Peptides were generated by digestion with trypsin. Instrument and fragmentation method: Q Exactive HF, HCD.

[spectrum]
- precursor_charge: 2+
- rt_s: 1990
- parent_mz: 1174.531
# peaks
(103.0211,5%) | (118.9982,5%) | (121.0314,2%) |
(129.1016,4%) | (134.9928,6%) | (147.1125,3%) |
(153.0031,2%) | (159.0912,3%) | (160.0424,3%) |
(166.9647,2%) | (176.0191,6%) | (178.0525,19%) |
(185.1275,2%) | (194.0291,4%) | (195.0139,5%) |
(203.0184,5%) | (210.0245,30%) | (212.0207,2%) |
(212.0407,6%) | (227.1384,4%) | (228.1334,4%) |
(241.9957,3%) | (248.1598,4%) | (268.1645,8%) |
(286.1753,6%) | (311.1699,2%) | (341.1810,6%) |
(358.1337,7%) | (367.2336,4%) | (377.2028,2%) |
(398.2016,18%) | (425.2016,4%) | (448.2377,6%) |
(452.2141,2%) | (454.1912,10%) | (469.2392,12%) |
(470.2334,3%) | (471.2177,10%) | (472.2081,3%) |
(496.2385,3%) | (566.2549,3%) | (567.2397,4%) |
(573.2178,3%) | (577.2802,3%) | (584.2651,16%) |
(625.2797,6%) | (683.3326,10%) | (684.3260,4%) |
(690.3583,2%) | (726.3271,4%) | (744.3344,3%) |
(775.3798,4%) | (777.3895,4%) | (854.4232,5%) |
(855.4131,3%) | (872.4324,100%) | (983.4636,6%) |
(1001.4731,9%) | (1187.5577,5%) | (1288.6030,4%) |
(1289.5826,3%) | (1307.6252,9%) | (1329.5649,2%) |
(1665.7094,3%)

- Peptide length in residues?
  Peptide length = 21 residues.

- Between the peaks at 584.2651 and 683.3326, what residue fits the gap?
  A difference of 99.0675 is observed; it matches valine (V), residue mass 99.0684.

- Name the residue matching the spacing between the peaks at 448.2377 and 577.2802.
  Taking the difference yields 129.0425, in agreement with glutamate (E), residue mass 129.0426.

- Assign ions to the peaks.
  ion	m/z
y_8	872.43
b_4	398.20
b_6	584.27
b_5	469.24
b_7	683.33
y_9	1001.47
internal-NGAD	358.13
y_9-H2O	983.46
internal-PPTEAE	625.28
b_3	341.18
y_4	448.24
y_8-H2O	854.42
y_10	1187.56
y_2	248.16
y_11	1288.60
y_1-H2O	129.10
internal-LN	228.13
y_7	775.38
b_6-NH3	567.24
b_2	227.14
internal-EPPT	425.20
b_6-H2O	566.25
internal-PPTEA	496.24
y_1	147.11
y_5	577.28
y_14	1665.71
y_8-NH3	855.41
Imm-W	159.09
y_3	377.20
b_12-H2O	1329.56
b_5-NH3	452.21

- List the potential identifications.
  [Acetyl]-ALNGADVDDFTWEPPTEAETK - 99%

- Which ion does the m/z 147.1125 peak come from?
  The peak at m/z 147.1125 comes from y_1, that is, the last residue (K), charge 1+.

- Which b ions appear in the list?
  b2, b3, b4, b5, b6 and b7.

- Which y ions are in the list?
  y1, y2, y3, y4, y5, y7, y8, y9, y10, y11 and y14.

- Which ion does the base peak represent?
  m/z 872.4324 represents y_8, namely the last 8 residues (PPTEAETK), charge 1+.